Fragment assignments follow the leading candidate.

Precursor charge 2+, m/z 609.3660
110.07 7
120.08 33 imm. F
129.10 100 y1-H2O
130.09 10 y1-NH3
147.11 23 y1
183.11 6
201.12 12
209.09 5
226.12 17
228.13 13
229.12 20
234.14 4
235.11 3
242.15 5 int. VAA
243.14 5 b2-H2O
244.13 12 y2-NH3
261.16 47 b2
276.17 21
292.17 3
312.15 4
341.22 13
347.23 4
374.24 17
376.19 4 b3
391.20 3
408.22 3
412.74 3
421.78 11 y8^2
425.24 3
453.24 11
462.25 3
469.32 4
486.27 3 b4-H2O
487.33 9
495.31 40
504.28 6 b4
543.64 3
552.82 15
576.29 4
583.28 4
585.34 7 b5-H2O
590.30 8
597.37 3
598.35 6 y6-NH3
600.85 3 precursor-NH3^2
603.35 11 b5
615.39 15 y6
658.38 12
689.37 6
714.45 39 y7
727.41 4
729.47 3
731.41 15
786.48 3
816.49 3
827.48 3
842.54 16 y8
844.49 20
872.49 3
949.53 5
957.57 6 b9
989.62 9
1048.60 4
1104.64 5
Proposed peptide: FLDKVLVAANK
Conf.: 90%
Competing matches: LFDKVLVAANK (confidence 5%)
The order of two neighbouring residues is in doubt.
Mods: none | Formula: C57H96N14O15 | Calculated mass: 1216.7180 Da | Mass error: -0.4 ppm | Explained intensity: 50% | Bonds covered: 6 of 10 | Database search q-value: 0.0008 | From protein: HEAT repeat-containing protein 5B (HEATR5B, Q9P2D3) | Protein positions: 32-42 | Organism: Homo sapiens | Neutral mass: 1216.717 Da | Stretches of unproven order: F1-L2, L6-A9

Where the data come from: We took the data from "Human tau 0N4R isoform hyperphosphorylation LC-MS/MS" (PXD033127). Sample from Homo sapiens. Sample details: material: recombinant tau 0N4R protein; genotype: wild type tau; treatment: PKA then SAPK4 phosphorylation. Digest: trypsin. The spectra were recorded on Q Exactive.